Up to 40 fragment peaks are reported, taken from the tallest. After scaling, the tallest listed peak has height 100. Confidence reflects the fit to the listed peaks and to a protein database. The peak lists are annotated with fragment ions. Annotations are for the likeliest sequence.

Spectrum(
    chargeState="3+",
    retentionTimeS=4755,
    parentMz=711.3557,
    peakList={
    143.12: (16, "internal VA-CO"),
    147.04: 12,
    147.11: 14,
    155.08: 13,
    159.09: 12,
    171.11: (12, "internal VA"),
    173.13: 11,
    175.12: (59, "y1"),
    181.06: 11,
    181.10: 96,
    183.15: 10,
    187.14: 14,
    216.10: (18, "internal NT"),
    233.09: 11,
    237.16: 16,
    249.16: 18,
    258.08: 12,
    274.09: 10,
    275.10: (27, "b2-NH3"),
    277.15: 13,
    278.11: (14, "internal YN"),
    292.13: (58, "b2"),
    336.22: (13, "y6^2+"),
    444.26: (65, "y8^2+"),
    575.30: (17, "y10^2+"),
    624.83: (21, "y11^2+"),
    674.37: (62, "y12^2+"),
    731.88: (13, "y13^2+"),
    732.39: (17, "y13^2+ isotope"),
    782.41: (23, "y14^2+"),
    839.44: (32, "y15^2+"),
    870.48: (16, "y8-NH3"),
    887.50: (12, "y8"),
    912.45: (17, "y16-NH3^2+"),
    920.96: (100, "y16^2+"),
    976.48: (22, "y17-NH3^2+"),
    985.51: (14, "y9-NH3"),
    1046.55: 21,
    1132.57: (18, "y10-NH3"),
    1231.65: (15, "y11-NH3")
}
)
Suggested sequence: YQYNTDVVFDSEGRLVAR (confidence 0.90)
Mods: none | Elemental formula: C94H142N26O31 | Precursor error: +5.5 ppm | Matched intensity: 70% | Cleavages seen: 10 of 17 | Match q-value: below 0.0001 | Protein match: CN hydrolase domain-containing protein (A0A9L0RVT4) | Position in protein: 159-176 | Species: Equus caballus

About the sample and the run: Source species: Equus caballus. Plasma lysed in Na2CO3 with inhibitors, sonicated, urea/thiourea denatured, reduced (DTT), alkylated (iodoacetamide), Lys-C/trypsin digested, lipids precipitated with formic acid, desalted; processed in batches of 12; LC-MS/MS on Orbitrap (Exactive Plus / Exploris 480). The digesting enzyme was trypsin. Fragmentation | HCD.